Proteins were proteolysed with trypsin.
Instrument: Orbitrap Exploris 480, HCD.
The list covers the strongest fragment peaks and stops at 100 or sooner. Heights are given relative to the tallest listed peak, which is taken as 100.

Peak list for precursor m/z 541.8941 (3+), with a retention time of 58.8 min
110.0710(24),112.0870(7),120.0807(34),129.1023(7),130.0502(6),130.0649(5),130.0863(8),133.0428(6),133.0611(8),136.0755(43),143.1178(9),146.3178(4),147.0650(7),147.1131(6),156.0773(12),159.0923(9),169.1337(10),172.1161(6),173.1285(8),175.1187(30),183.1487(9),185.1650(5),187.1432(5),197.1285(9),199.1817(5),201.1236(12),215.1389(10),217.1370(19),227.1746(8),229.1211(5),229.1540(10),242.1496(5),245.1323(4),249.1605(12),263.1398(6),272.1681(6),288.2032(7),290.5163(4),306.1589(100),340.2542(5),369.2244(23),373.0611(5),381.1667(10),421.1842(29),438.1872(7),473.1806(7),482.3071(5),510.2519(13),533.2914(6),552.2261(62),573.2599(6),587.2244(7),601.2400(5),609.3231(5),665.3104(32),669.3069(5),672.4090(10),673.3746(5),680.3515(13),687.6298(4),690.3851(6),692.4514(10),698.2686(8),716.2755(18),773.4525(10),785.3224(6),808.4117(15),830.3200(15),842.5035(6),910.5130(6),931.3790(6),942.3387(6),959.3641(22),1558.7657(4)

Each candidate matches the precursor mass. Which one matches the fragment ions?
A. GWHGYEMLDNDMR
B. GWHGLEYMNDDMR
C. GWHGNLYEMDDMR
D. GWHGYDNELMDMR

GWHGYDNELMDMR, option D. Counting the matched b and y ions gives 6 for A, 5 for B, 8 for C and 10 for D.

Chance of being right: 99%
What each peak is:
306.1589: y2
552.2261: y4
136.0755: imm(Y)
665.3104: y5
175.1187: y1
421.1842: y3
110.0710: imm(H)
959.3641: b8
217.1370: internal LM-CO
716.2755: b6
830.3200: b7
381.1667: b3
159.0923: imm(W)
698.2686: b6-H2O
438.1872: b4
473.1806: internal HGYD
112.0870: imm(R-NH3)
942.3387: b8-NH3
245.1323: internal LM